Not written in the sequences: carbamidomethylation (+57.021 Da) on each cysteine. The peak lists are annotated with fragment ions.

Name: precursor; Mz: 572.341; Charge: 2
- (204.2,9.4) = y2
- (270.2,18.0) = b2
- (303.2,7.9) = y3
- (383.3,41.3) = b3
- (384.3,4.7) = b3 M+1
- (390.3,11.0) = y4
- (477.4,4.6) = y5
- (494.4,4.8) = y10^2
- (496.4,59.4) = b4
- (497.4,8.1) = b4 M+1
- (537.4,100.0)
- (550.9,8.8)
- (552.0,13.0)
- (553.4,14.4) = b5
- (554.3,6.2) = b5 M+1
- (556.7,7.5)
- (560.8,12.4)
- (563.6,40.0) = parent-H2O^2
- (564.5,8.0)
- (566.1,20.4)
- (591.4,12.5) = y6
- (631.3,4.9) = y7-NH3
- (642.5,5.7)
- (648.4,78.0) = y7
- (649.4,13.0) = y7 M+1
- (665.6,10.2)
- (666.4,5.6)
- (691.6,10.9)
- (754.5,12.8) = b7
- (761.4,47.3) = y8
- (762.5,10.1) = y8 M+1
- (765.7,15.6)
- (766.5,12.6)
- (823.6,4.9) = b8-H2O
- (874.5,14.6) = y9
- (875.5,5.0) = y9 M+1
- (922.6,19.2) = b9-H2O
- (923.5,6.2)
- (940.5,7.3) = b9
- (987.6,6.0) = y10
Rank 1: [Carbamyl]-ILIIGNSSVGK (50%); alternatively [Carbamyl]-LLIIGNSSVGK (20%); alternatively [Carbamyl]-LLLIGNSSVGK (20%)
The I/L forms fit the peaks equally well.
Neutral mass: 1142.667 Da

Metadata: The sample was obtained from Mus musculus. The peptides come from proteins digested with trypsin. MS2 spectra: CID, acquired on Orbitrap Fusion ETD. Fragment masses are of low resolution, good to about 0.5 m/z.